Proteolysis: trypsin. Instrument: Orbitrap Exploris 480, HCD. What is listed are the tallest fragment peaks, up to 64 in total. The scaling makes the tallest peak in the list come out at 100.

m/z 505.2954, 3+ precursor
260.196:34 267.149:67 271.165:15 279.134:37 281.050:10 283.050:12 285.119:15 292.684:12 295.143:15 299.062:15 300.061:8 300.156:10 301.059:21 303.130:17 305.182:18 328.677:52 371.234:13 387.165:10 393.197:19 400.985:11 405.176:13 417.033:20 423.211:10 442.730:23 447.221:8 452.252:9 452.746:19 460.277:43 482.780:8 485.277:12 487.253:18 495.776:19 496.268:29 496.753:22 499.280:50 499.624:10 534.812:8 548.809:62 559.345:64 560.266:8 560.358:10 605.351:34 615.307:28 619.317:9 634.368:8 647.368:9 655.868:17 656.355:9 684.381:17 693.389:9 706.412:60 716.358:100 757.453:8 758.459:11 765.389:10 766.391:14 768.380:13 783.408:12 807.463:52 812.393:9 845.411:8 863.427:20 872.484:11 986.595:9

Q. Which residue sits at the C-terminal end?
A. K = lysine.

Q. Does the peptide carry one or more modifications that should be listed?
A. No, none.

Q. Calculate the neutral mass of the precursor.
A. 1512.864 Da, which is the difference m/z − 1.00728 multiplied by 3.

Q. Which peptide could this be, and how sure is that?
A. IRRDDEVIVLTGK (0.99)

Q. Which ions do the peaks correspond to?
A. 271.165 is b(4)++, 305.182 is y(3)+, 328.677 is b(5)++, 387.165 is int RDD, 393.197 is b(6)++, 442.730 is b(7)++, 499.280 is b(8)++, 499.624 is precursor-NH3+++, 548.809 is b(9)++, 605.351 is b(10)++, 647.368 is b(11)-NH3++, 655.868 is b(11)++, 656.355 is b(5)+, 684.381 is b(12)++
Probably mixed in: SNTFVAELK [z=2] - 260.196 is y(2)+, 303.130 is b(3)+, 460.277 is y(4)+, 559.345 is y(5)+, 706.412 is y(6)+, 807.463 is y(7)+